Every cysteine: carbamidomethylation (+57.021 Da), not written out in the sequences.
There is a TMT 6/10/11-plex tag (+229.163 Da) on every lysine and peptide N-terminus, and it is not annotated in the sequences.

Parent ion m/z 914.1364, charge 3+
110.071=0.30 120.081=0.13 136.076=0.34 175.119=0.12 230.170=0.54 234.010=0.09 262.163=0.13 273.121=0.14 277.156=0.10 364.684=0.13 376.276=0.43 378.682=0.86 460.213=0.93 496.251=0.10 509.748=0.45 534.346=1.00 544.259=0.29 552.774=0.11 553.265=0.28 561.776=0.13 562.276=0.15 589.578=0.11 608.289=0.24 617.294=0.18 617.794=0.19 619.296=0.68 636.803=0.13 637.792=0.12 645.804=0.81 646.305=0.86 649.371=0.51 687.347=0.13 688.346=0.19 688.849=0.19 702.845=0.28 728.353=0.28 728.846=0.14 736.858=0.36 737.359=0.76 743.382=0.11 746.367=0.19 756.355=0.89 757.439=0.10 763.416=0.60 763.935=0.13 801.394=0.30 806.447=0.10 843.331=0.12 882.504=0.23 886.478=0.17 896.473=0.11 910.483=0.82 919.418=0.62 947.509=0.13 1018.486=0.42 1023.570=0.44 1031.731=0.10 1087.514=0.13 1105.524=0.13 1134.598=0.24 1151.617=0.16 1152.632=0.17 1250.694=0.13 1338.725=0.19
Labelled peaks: 110.071 is immonium H | 120.081 is immonium F | 136.076 is immonium Y | 230.170 is tag ion | 273.121 is internal SQG | 376.276 is y1+ | 378.682 is b4++ | 460.213 is b5++ | 509.748 is b6++ | 534.346 is y3+ | 544.259 is b7-H2O++ | 553.265 is b7++ | 608.289 is b8-H2O++ | 617.294 is b8++ | 617.794 is b8++ iso1 | 619.296 is b3+ | 636.803 is b9-H2O++ | 645.804 is b9++ | 646.305 is b9++ iso1 | 649.371 is y4+ | 736.858 is b11-H2O++ | 756.355 is b4+ | 763.416 is y5+ | 910.483 is y6+ | 919.418 is b5+ | 1018.486 is b6+ | 1023.570 is y7+ | 1087.514 is b7-H2O+ | 1105.524 is b7+ | 1134.598 is y8-NH3+ | 1151.617 is y8+ | 1250.694 is y9+
Likeliest peptide: EMEHYVSQGLSVQLFNDGTK, near certain, 99%
Elemental formula: C115[13C]8H192N28[15N]2O38S | Mass error: -2.5 ppm | Matched intensity: 72% | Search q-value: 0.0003 | Species: Felis catus | Observed mass: 2739.387 Da | Residues the ladder does not order: E1-E3, L10-S11, G18-T19

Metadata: Sample source (organism): Felis catus. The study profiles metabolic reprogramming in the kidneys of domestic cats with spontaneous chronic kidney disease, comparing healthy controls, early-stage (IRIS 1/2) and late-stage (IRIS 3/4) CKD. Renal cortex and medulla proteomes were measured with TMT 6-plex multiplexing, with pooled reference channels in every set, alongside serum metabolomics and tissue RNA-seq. Sample details: material: kidney medulla. Digest: trypsin. Instrument | Orbitrap Fusion Lumos.